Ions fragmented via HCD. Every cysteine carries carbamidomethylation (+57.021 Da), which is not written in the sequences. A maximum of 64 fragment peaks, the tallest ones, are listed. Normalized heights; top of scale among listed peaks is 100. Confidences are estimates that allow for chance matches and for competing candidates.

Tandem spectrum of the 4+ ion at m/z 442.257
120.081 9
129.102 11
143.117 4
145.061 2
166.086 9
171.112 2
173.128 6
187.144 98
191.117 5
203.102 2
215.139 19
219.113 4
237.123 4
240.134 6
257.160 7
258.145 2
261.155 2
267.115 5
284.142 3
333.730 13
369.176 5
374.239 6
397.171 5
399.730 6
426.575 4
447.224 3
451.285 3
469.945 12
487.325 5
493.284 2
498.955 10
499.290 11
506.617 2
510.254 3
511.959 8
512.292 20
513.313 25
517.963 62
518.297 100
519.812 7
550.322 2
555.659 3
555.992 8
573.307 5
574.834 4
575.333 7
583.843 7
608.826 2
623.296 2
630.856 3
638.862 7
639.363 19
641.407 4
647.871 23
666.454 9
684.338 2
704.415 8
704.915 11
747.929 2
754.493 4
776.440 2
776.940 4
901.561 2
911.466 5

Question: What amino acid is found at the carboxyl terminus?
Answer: Arginine, written R.

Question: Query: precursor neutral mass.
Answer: 1764.999 Da [(m/z − 1.00728) × 4].

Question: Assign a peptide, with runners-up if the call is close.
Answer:
1. TLGSIQQHFLKPLQR [99%]

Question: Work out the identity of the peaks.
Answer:
imm. F: 120.081
LG-CO internal: 143.117
GS internal: 145.061
LG internal: 171.112
a2: 187.144
b2: 215.139
LGS-H2O internal: 240.134
y4(2+): 257.160
LGS internal: 258.145
y7(2+): 451.285
y11(3+): 469.945
y12(3+): 498.955
y12(3+)+i: 499.290
y4: 513.313
y13(3+): 517.963
y13(3+)+i: 518.297
y8(2+): 519.812
y14(3+): 555.659
y9-NH3(2+): 575.333
y9(2+): 583.843
y10-NH3(2+): 639.363
y5: 641.407
y10(2+): 647.871
y11(2+): 704.415
y11(2+)+i: 704.915
y12(2+): 747.929
y6: 754.493
y13(2+): 776.440
y13(2+)+i: 776.940
y7: 901.561

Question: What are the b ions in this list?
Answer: b2.

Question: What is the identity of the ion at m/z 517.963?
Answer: For m/z 517.963, the assignment is y13(3+): the last 13 residues (GSIQQHFLKPLQR), charge 3+.

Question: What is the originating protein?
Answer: Proto-oncogene vav (VAV1, P15498), residues 212 to 226.